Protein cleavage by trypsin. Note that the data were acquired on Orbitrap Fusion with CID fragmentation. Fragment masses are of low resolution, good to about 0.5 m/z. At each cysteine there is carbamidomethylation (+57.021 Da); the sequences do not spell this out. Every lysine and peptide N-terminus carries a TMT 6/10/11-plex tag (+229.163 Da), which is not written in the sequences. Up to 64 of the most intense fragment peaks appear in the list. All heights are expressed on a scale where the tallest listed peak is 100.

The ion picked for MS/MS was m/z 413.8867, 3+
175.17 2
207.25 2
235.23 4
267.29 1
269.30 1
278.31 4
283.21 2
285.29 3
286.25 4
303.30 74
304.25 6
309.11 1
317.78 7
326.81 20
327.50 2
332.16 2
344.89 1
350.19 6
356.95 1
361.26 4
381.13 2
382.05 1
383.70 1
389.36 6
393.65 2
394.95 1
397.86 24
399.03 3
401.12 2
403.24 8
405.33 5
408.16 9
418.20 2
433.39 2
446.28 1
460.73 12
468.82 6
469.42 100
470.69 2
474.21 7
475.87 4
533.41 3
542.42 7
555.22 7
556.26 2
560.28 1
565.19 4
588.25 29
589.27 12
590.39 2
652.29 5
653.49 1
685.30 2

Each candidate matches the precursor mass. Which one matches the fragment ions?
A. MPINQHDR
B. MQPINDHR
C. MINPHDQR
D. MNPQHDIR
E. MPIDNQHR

Selected: C, MINPHDQR. Totals of matched b and y ions: 7 for A, 4 for B, 14 for C, 5 for D and 3 for E.

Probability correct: 99%
Ion assignments:
469.42	b6(2+)
303.30	y2
588.25	b3
326.81	y5(2+)
460.73	b6-NH3(2+) or b6-H2O(2+)
589.27	b3 13C
408.16	parent-H2O(3+)
474.21	b2
555.22	y4
652.29	y5
361.26	b1
278.31	y4(2+)
533.41	b7(2+)
401.12	y3-NH3
556.26	y4 13C